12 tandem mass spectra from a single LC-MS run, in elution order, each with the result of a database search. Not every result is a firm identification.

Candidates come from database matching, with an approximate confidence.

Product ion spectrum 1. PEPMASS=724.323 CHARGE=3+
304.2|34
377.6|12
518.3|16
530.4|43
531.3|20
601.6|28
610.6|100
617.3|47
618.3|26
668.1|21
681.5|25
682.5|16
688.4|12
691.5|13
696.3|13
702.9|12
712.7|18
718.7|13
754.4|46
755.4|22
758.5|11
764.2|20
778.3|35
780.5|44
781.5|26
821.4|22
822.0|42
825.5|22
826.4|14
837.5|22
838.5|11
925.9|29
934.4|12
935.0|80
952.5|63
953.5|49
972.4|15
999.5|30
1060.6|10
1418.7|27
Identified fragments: 304.2: y2 +ER, 617.3: y5 +SPE, 754.4: y6 +H, 825.5: y7 +A, 972.4: y8 +F, 610.6: y10^2 +C[Carbamidomethyl]S, 668.1: y11^2 +N[Deamidated], 696.3: y12^2 +G, 518.3: b2 +[TMT6plex]-C[Carbamidomethyl]Q, 681.5: b3 +Y, 780.5: b4 +V, 837.5: b5 +G, 952.5: b6 +N[Deamidated], 778.3: b11^2, 821.4: b12^2 +S, 934.4: b14^2 +PE, 530.4: y4 or y9^2, 718.7: prec-18^3, 618.3: y5 13C, 755.4: y6 13C, 781.5: b4 13C, 826.4: y7 13C, 838.5: b5 13C
Proposed peptides: {"[TMT6plex]-C[Carbamidomethyl]QYVGN[Deamidated]C[Carbamidomethyl]SFAHSPEER": 0.98}
Formula: C88[13C]4H136N25[15N]O31S2
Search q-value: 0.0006
Precursor neutral mass: 2169.947 Da

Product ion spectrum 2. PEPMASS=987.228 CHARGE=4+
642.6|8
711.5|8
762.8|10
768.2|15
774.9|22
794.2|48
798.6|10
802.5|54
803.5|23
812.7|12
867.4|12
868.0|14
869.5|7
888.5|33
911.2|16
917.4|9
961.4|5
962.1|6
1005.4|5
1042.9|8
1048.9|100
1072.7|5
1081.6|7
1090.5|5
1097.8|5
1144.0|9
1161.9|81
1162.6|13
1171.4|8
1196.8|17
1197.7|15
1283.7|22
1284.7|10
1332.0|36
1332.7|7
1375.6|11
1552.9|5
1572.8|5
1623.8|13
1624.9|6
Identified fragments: no ion series assigned
Proposed peptides: unknown
Precursor neutral mass: 3944.883 Da

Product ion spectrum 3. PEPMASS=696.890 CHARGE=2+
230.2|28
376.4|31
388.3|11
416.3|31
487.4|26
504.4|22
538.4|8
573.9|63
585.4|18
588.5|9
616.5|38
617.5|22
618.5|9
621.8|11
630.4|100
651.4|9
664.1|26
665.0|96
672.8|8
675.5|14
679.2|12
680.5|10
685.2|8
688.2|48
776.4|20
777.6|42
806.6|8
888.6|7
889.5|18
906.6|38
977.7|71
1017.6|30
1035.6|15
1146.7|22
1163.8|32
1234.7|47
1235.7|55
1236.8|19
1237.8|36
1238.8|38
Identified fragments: 376.4: y1 +K[TMT6plex], 504.4: y2 +Q, 617.5: y3 +L, 777.6: y4 +C[Carbamidomethyl], 906.6: y5 +E, 977.7: y6 +A, 416.3: b1 +[TMT6plex]-W, 487.4: b2 +A, 616.5: b3 +E, 776.4: b4 +C[Carbamidomethyl], 889.5: b5 +L, 1017.6: b6 +Q, 888.6: y5-18, 388.3: a1, 588.5: a3, 688.2: prec-18^2, 618.5: y3 13C
Proposed peptides: {"[TMT6plex]-WAEC[Carbamidomethyl]LQK[TMT6plex]": 0.99}
Formula: C57[13C]8H103N13[15N]2O16S
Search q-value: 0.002
Source protein: E3 SUMO-protein ligase RanBP2 (RANBP2, P49792)
Precursor neutral mass: 1391.765 Da

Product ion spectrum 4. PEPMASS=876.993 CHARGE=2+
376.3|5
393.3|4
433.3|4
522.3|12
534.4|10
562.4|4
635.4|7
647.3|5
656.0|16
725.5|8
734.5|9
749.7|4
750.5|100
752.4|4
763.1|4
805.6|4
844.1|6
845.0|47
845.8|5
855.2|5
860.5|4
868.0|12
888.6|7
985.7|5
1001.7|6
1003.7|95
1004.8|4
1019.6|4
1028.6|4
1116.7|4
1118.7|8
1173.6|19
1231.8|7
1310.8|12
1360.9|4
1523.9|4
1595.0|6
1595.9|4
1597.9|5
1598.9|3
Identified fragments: 376.3: y1 +K[TMT6plex], 534.4: y3 +SA, 734.5: y5 +SI, 805.6: y6 +A, 1003.7: y8 +PT, 1118.7: y9 +D, 1231.8: y10 +L, 1360.9: y11 +Q[Deamidated], 393.3: b1 +[TMT6plex]-Y, 522.3: b2 +Q[Deamidated], 635.4: b3 +L, 750.5: b4 +D, 1019.6: b7 +PTA, 888.6: y7-18, 985.7: y8-18, 1001.7: b7-18, 868.0: prec-18^2, 1004.8: y8 13C
Proposed peptides: {"[TMT6plex]-YQ[Deamidated]LDPTASISAK[TMT6plex]": 0.99}
Formula: C73[13C]8H131N15[15N]2O25
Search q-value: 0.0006
Source protein: Non-selective voltage-gated ion channel VDAC2 (VDAC2, P45880)
Precursor neutral mass: 1751.971 Da

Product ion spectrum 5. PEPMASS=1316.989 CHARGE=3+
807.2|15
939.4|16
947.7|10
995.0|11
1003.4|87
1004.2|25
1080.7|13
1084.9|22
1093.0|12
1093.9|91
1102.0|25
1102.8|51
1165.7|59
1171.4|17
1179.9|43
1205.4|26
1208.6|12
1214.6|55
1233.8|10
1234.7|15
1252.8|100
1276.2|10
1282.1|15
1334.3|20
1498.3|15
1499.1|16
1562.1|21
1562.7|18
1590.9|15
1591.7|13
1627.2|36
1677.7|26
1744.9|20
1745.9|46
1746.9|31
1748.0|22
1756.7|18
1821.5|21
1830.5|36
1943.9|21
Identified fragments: 1590.9: y15, 1744.9: y17 +PG, 1745.9: y35^2, 1234.7: b10, 939.4: b17^2, 1003.4: b18^2 +Q, 1102.8: b20^2 +PT, 1179.9: b22^2 +PG, 1334.3: b25^2 +PPD, 1498.3: b28^2 +NTL, 1627.2: b30^2 +QE, 1084.9: b30^3, 1756.7: b33^2 +TGT, 1252.8: b35^3 +FP, 995.0: b18-17^2 or b18-18^2, 1171.4: b33^3 or b22-17^2, 1677.7: b31^2 or y34^2, 1591.7: y15 13C
Proposed peptides: {"[TMT6plex]-VEHPN[Deamidated]GTGVLGPHSPPAQPTPGPPDNTLQETGTFPSS at M+1": 0.75, "[TMT6plex]-VEHPNGTGVLGPHSPPAQPTPGPPDNTLQETGTFPSS at M+2": 0.10, "something else": 0.15}
Source protein: tRNA (uracil-5-)-methyltransferase homolog A (TRMT2A, Q8IZ69)
Precursor neutral mass: 3947.945 Da (M+1 peak)

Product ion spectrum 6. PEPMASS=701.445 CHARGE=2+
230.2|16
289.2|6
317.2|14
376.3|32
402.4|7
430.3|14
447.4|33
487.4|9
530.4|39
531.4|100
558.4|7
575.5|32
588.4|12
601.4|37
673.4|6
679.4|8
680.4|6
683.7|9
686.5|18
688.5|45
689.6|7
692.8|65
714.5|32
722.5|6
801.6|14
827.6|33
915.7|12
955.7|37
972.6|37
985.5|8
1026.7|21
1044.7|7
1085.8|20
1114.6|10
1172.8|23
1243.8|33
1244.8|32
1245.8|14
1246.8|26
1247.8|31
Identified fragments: 376.3: y1 +K[TMT6plex], 447.4: y2 +A, 575.5: y3 +Q, 688.5: y4 +L, 801.6: y5 +I, 915.7: y6 +N, 972.6: y7 +G, 1085.8: y8 +L, 317.2: b1 +[TMT6plex]-S, 430.3: b2 +L, 487.4: b3 +G, 601.4: b4 +N, 714.5: b5 +I, 827.6: b6 +L, 955.7: b7 +Q, 1026.7: b8 +A, 558.4: y3-17, 289.2: a1, 402.4: a2, 686.5: a5, 692.8: prec-18^2, 689.6: y4 13C
Proposed peptides: {"[TMT6plex]-SLGNILQAK[TMT6plex]": 0.99}
Formula: C57[13C]8H114N14[15N]2O17
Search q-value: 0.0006
Source protein: Treacle protein (TCOF1, Q13428)
Precursor neutral mass: 1400.875 Da

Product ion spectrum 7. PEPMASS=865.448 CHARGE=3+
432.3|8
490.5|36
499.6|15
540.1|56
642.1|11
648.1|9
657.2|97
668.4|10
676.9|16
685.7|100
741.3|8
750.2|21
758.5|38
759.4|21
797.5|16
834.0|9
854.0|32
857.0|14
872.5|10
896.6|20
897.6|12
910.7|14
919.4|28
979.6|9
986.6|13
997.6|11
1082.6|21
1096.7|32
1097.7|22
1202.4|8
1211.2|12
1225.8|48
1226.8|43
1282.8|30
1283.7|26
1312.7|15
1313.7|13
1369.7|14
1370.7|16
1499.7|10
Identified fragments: 432.3: y4, 758.5: y7 +PQT, 872.5: y8 +N, 986.6: y9 +N, 1312.7: y12 +PNN[Deamidated], 657.2: y12^2, 1369.7: y13 +G, 685.7: y13^2, 750.2: y14^2 +E, 668.4: b4, 797.5: b5 +E, 896.6: b6 +V, 997.6: b7 +T, 499.6: b7^2, 1096.7: b8 +V, 1225.8: b9 +E, 1282.8: b10 +G, 642.1: b10^2, 919.4: b15^2, 979.6: b7-18, 759.4: y7 13C, 897.6: b6 13C, 1097.7: b8 13C, 1226.8: b9 13C, 1283.7: b10 13C, 1313.7: y12 13C
Proposed peptides: {"[TMT6plex]-VPEIEVTVEGPNN[Deamidated]NNPQTSAVR": 0.55, "[TMT6plex]-VPEIEVTVEGPN[Deamidated]NNNPQTSAVR": 0.35, "[TMT6plex]-VPEIEVTVEGPNNN[Deamidated]NPQTSAVR": 0.05}
Source protein: General transcription factor II-I (GTF2I, P78347)
Precursor neutral mass: 2593.322 Da

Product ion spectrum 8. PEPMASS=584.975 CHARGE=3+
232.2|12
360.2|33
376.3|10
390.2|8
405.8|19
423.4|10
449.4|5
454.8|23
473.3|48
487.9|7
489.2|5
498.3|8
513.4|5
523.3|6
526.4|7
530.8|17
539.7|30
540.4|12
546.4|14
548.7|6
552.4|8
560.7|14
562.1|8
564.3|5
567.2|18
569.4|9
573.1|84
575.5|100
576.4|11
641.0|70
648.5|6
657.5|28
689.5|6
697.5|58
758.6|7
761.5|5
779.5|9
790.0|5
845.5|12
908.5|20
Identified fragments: 232.2: y2 +GR, 360.2: y3 +Q, 473.3: y4 +L, 657.5: y6 +AL, 758.6: y7 +T, 845.5: y8 +S, 423.4: y8^2, 487.9: y9^2 +E, 523.3: y10^2 +A, 779.5: b5, 908.5: b6 +E, 454.8: b6^2, 498.3: b7^2 +S, 641.0: b10^2 +TAL, 697.5: b11^2 +L, 790.0: b13^2 +QG, 569.4: y5-17, 513.4: b3-98, 449.4: b7-98^2, 489.2: b7-18^2, 539.7: b8-18^2, 575.5: b9-18^2, 648.5: b11-98^2, 552.4: prec-98^3
Proposed peptides: {"[TMT6plex]-TIS[Phospho]PAESTALLQGR": 0.90, "[TMT6plex]-T[Phospho]ISPAESTALLQGR": 0.10}
Formula: C69[13C]4H127N19[15N]O27P
Source protein: Centromere protein C (CENPC, Q03188)
Precursor neutral mass: 1751.903 Da

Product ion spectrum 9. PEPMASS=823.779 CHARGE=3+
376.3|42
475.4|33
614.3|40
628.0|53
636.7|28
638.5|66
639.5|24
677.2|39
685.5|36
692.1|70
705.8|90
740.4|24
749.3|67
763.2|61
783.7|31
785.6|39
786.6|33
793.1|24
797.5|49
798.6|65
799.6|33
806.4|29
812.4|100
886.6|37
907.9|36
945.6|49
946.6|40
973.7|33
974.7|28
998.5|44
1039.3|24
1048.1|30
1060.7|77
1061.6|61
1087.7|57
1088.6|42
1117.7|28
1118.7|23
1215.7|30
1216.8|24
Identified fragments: 376.3: y1 +K[TMT6plex], 475.4: y2 +V, 638.5: y3 +Y, 785.6: y4 +F, 886.6: y5 +T, 973.7: y6 +S, 1087.7: y7 +N, 1215.7: y8 +Q, 677.2: y9^2 +H, 705.8: y10^2 +G, 763.2: y11^2 +N[Deamidated], 614.3: b4, 685.5: b5 +A, 798.6: b6 +I, 945.6: b7 +F, 1060.7: b8 +N[Deamidated], 1117.7: b9 +G, 628.0: b10^2 +H, 692.1: b11^2 +Q, 749.3: b12^2 +N, 998.5: b16^2, 639.5: y3 13C, 799.6: b6 13C, 1061.6: b8 13C, 1088.6: y7 13C, 1118.7: b9 13C, 1216.8: y8 13C
Proposed peptides: {"[TMT6plex]-TSPVAIFN[Deamidated]GHQNSTFYVK[TMT6plex]": 0.95}
Formula: C108[13C]8H175N25[15N]2O32
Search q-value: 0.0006
Source protein: Denticleless protein homolog (DTL, Q9NZJ0)
Precursor neutral mass: 2468.315 Da

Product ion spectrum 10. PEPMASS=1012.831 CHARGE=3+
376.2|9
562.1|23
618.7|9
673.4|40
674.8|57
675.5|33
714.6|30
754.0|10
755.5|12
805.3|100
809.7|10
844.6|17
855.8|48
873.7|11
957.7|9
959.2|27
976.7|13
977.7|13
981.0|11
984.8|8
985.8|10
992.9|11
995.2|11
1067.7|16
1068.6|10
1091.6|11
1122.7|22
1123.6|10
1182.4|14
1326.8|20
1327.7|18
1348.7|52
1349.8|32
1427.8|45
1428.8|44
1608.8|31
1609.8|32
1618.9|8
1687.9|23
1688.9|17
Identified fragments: 376.2: y1 +K[TMT6plex], 809.7: y4 +C[Carbamidomethyl]SW, 1122.7: y7 +PSE, 1348.7: y9 +PE, 674.8: y9^2, 1608.8: y11 +PY, 805.3: y11^2, 855.8: y12^2 +T, 1182.4: y18^2, 673.4: b4, 1067.7: b8, 1326.8: b10 +C[Carbamidomethyl]V, 1427.8: b11 +T, 714.6: b11^2, 1687.9: b13 +PY, 844.6: b13^2, 957.7: b15^2 +PE, 754.0: b12-18^2, 1068.6: b8 13C, 1123.6: y7 13C, 1327.7: b10 13C, 1349.8: y9 13C, 1428.8: b11 13C, 1609.8: y11 13C, 1688.9: b13 13C
Proposed peptides: {"[TMT6plex]-M[Oxidation]PQAPPSLC[Carbamidomethyl]VTPYPEPSEC[Carbamidomethyl]SWK[TMT6plex] at M+1": 0.90}
Formula: C129[13C]8H209N29[15N]2O40S3
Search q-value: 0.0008
Source protein: Valine--tRNA ligase (VARS1, P26640)
Precursor neutral mass: 3035.471 Da (M+1 peak)

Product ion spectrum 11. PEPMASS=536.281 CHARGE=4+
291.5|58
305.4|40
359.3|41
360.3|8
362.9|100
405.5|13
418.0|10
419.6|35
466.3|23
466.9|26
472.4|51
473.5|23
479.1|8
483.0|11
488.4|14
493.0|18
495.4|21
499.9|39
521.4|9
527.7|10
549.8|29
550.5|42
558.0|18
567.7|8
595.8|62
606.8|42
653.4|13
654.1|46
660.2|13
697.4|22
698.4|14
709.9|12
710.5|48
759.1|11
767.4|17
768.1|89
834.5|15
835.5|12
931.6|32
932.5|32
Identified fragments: 697.4: y5, 834.5: y6 +H, 418.0: y6^2, 931.6: y7 +P, 466.3: y7^2, 653.4: y10^2 +FNL, 709.9: y11^2 +L, 767.4: y12^2 +D, 558.0: y13^3 +H, 359.3: b1 +[TMT6plex]-E, 472.4: b2 +L, 305.4: b3^2 +H, 362.9: b4^2 +D, 419.6: b5^2 +L, 493.0: b6^2 +F, 549.8: b7^2 +N, 606.8: b8^2 +L, 483.0: b10^3 +PH, 521.4: b11^3 +D, 360.3: b1 13C
Proposed peptides: {"[TMT6plex]-ELHDLFNLPHDRPYF": 0.99}
Formula: C98[13C]4H145N24[15N]O26
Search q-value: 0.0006
Source protein: Ufm1-specific protease 2 (UFSP2, Q9NUQ7)
Precursor neutral mass: 2141.095 Da

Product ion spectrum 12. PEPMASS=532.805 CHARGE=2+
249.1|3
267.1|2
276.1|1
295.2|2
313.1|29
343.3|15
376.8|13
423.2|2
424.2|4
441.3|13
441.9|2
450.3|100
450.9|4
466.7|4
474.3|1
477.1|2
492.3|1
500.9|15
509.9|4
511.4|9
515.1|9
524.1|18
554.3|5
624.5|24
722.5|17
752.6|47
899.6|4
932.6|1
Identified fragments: 313.1: y2 +M[Oxidation]F, 441.3: y3 +Q, 554.3: y4 +L, 722.5: y6 +PA, 343.3: b1 +[TMT6plex]-L, 511.4: b3 +PA, 624.5: b4 +L, 752.6: b5 +Q, 899.6: b6 +M[Oxidation], 295.2: y2-18, 423.2: y3-18, 424.2: y3-17, 524.1: prec-18^2
Proposed peptides: {"[TMT6plex]-LPALQM[Oxidation]F": 0.99}
Formula: C47[13C]4H82N9[15N]O12S
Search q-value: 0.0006
Source protein: 55 kDa erythrocyte membrane protein (MPP1, Q00013)
Precursor neutral mass: 1063.595 Da

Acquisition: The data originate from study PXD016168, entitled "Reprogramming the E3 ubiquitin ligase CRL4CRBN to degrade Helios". Sample source (organism): Homo sapiens. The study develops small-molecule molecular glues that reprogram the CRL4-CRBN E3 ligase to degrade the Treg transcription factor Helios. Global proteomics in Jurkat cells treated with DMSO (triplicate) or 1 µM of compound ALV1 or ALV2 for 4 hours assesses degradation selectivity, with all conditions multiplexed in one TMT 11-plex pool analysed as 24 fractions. Recorded for this sample: run type: fraction series; strain: Jurkat; material: cells; health: T-cell acute lymphoblastic leukemia cell line; time: 4 hours; tmt channels: vehicle (DMSO) x3, ALV1 1 µM, ALV2 1 µM; fraction: 19. Cleaved with trypsin. MS/MS on Orbitrap Fusion Lumos, fragmentation by CID. The fragment scans are low resolution (about ±0.5 m/z).